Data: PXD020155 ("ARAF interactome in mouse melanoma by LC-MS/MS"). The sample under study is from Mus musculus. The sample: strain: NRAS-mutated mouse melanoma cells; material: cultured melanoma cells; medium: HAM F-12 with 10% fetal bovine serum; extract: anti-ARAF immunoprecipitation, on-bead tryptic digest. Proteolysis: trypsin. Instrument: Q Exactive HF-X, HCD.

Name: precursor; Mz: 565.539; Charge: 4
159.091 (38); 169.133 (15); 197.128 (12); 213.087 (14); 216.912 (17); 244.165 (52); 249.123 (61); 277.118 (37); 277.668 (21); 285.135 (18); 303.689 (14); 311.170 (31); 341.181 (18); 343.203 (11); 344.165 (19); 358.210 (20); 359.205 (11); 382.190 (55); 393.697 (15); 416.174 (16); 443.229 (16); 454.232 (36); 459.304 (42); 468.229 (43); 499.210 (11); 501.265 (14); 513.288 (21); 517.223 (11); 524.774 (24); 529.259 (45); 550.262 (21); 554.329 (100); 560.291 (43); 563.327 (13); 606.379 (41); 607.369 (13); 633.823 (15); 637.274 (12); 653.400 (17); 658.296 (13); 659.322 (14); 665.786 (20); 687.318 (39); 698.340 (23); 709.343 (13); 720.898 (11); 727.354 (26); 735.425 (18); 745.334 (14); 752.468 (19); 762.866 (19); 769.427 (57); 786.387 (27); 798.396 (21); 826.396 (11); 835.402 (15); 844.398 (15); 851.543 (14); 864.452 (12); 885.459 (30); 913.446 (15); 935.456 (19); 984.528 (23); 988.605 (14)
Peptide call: FEARFFHLAFEEEFGRVK, high
Modifications: none
Elemental formula: C108H151N27O27
Intensity explained: 29%
Cleavages seen: 10 of 17
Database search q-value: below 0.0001
From protein: Eukaryotic translation initiation factor 3 subunit I (Eif3i, Q9QZD9)
Assignments:
159.091 (38) [none]; 169.133 (15) [none]; 197.128 (12) [none]; 213.087 (14) [none]; 216.912 (17) [none]; 244.165 (52) [none]; 249.123 (61) [a2]; 277.118 (37) [b2]; 277.668 (21) [none]; 285.135 (18) [none]; 303.689 (14) [y5²⁺]; 311.170 (31) [none]; 341.181 (18) [none]; 343.203 (11) [none]; 344.165 (19) [none]; 358.210 (20) [none]; 359.205 (11) [y6-H2O²⁺]; 382.190 (55) [none]; 393.697 (15) [none]; 416.174 (16) [none]; 443.229 (16) [none]; 454.232 (36) [none]; 459.304 (42) [y4]; 468.229 (43) [b7²⁺]; 499.210 (11) [none]; 501.265 (14) [none]; 513.288 (21) [none]; 517.223 (11) [none]; 524.774 (24) [b8²⁺]; 529.259 (45) [none]; 550.262 (21) [none]; 554.329 (100) [none]; 560.291 (43) [b9²⁺]; 563.327 (13) [none]; 606.379 (41) [y5]; 607.369 (13) [none]; 633.823 (15) [b10²⁺]; 637.274 (12) [none]; 653.400 (17) [none]; 658.296 (13) [none]; 659.322 (14) [none]; 665.786 (20) [none]; 687.318 (39) [none]; 698.340 (23) [b11²⁺]; 709.343 (13) [none]; 720.898 (11) [none]; 727.354 (26) [none]; 735.425 (18) [y6]; 745.334 (14) [none]; 752.468 (19) [none]; 762.866 (19) [b12²⁺]; 769.427 (57) [none]; 786.387 (27) [none]; 798.396 (21) [b6]; 826.396 (11) [none]; 835.402 (15) [none]; 844.398 (15) [none]; 851.543 (14) [none]; 864.452 (12) [y7]; 885.459 (30) [none]; 913.446 (15) [none]; 935.456 (19) [b7]; 984.528 (23) [none]; 988.605 (14) [none]
Probable co-eluting peptide: IMHFPTWVDLKGEDSVPDTVHHVVVPVNPK/6 at m/z 566.30, with y2 244.165, y3 358.210, b3 382.190, b4 529.259, y5 554.329, y6 653.400, y7 752.468